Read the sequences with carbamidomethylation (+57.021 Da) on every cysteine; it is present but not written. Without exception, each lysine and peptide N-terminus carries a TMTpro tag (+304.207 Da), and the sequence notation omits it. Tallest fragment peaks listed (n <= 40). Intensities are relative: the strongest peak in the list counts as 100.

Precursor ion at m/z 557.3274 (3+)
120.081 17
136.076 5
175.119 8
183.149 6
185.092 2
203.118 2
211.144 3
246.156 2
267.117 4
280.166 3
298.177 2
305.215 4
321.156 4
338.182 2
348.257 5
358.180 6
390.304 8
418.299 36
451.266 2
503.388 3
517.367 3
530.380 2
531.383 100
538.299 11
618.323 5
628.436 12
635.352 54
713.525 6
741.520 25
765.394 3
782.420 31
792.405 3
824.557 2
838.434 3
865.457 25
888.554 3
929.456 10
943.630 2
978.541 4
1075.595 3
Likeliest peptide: ILPIM[+15.9949]FPSLYR [confident]
Modifications: oxidation on M5
Elemental formula: C74[13C]7H129N15[15N]2O18S
Monoisotopic mass: 1668.9598 Da
Precursor mass error: +0.4 ppm
Explained intensity: 94%
Bonds covered: 10 of 10
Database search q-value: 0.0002
Order taken from the database: none
Peak identities:
ion	m/z
immonium F	120.08
immonium Y	136.08
y1	175.12
internal-LP-CO	183.15
internal-PS	185.09
internal-LP	211.14
internal-PSL-H2O	280.17
internal-PSL	298.18
tag ion	305.22
y2-NH3	321.16
y2	338.18
internal-PIM[+15.9949]	358.18
a1	390.30
b1	418.30
y3	451.27
a2	503.39
b2	531.38
y4	538.30
y5-NH3	618.32
b3	628.44
y5	635.35
a4	713.53
b4	741.52
y6-NH3	765.39
y6	782.42
b5-CH4SO	824.56
y7-CH4SO	865.46
b5	888.55
y7	929.46
y8-CH4SO	978.54
y9-CH4SO	1075.60

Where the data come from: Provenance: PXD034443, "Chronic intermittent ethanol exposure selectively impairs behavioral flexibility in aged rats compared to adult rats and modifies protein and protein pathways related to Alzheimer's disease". organism=Rattus norvegicus. Experimental condition: material: hippocampus; time: aged (70 weeks old at start); tmt mix: ethanol gavage and water gavage rats; fraction: 6. Protein cleavage by trypsin. MS used: Q Exactive HF.